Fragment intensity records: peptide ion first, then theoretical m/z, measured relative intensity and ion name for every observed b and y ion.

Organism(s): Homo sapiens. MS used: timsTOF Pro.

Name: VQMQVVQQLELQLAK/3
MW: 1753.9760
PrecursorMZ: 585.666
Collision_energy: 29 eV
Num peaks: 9
331.234 619 y3
359.175 272 b3
459.293 669 y4
487.233 570 b4
572.377 479 y5
586.302 999 b5
701.419 512 y6
814.503 421 y7
942.562 74 y8

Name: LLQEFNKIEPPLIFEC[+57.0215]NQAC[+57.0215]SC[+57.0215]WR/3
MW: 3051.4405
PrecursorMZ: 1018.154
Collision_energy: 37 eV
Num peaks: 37
355.234 413 b3
361.198 282 y2
484.277 183 b4
521.229 371 y3
558.308 429 b9++
606.835 999 b10++
608.261 424 y4
621.234 466 y9++
631.345 298 b5
655.361 701 b11++
685.755 518 y10++
711.903 769 b12++
745.388 214 b6
759.290 832 y11++
768.292 382 y5
768.445 743 b13++
815.832 241 y12++
839.329 319 y6
841.979 481 b14++
873.483 115 b7
906.501 194 b15++
967.387 235 y7
969.426 429 y15++
986.567 398 b8
1033.948 314 y16++
1043.537 701 b17++
1081.430 288 y8
1107.567 559 b18++
1115.609 570 b9
1143.085 324 b19++
1241.461 152 y9
1285.093 214 y20++
1370.503 298 y10
1439.672 596 b23++
1517.572 256 y11
1535.883 350 b13
1682.952 330 b14

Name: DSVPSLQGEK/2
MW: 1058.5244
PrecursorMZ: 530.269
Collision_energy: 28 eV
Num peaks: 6
399.187 187 b4
461.235 190 y4
574.320 366 y5
661.352 395 y6
758.404 999 y7
857.473 179 y8